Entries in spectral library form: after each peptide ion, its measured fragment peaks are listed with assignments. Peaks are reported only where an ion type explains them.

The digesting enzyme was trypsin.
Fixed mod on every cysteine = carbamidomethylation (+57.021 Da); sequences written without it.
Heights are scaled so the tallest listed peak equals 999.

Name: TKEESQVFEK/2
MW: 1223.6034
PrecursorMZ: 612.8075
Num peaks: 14
129.100 416 y1-H2O
130.086 291 y1-NH3
147.111 125 y1
212.129 125 b2-H2O
230.146 291 b2
258.143 291 y2-H2O
276.146 125 y2
342.156 125 b3-NH3
359.201 291 b3
423.220 291 y3
685.329 291 b6-H2O
866.428 583 y7
867.417 291 y7+i
995.471 999 y8
How sure: near certain